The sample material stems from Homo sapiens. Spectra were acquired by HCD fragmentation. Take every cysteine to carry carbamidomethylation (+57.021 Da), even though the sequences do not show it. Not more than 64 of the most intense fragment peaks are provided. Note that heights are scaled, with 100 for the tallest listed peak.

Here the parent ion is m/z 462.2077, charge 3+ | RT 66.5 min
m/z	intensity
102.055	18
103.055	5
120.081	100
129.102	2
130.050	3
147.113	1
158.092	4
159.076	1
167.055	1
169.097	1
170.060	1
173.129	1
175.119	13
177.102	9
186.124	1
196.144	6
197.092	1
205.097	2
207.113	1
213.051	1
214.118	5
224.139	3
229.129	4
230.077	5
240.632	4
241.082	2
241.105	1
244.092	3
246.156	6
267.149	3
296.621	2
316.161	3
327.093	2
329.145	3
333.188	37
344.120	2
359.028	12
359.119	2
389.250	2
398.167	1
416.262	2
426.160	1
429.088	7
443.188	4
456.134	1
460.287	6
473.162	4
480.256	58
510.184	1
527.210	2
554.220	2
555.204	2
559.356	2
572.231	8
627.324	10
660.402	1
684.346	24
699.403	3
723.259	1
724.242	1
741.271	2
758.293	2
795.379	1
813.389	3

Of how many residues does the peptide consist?
12 amino acid residues.

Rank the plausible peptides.
VNDNEEGFFSAR, 99%

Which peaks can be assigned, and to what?
102.055 is Imm-E; 120.081 is Imm-F; 158.092 is y1-NH3; 159.076 is int SA; 175.119 is y1; 177.102 is int GF-CO; 186.124 is a2; 197.092 is b2-NH3; 205.097 is int GF; 214.118 is b2; 229.129 is y2-NH3; 230.077 is int ND; 240.632 is y4++; 244.092 is int NE; 246.156 is y2; 316.161 is y3-NH3; 329.145 is b3; 333.188 is y3; 344.120 is int NDN; 359.119 is int DNE; 426.160 is b4-NH3; 443.188 is b4; 473.162 is int NDNE; 480.256 is y4; 554.220 is b5-H2O; 555.204 is b5-NH3; 572.231 is b5; 627.324 is y5; 684.346 is y6; 741.271 is b7-NH3; 758.293 is b7; 795.379 is y7-H2O; 813.389 is y7

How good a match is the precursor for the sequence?
The calculated m/z is 462.2091, so the error is -3.1 ppm.

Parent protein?
Fibrinogen beta chain (FGB, P02675), residues 33 to 44.